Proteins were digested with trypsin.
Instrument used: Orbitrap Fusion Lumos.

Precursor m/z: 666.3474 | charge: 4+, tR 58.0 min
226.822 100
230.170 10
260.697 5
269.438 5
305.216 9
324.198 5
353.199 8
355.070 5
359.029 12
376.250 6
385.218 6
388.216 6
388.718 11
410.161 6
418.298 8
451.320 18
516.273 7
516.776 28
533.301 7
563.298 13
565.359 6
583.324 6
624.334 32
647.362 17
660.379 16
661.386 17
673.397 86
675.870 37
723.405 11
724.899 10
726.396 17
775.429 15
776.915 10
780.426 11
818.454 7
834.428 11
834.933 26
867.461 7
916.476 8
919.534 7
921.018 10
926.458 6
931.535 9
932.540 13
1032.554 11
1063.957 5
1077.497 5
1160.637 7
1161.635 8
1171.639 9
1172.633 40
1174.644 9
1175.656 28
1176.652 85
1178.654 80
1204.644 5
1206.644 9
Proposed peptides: {"(tmtpro)-MTSVGSQDTTGPMTRDELK(tmtpro)": 0.99}
Theoretical neutral mass: 2661.3599 Da; Cleavages seen: 10 of 18; Stretches of unproven order: M1-S3, P12-L18
Identified fragments:
- whole tag, 305.216
- y1, 451.320
- b3, 624.334
- y8(2+), 647.362
- y9(2+), 675.870
- b4, 723.405
- y10(2+), 726.396
- y11(2+), 776.915
- b5, 780.426
- y12(2+), 834.428
- b6, 867.461
- y7-H2O, 1178.654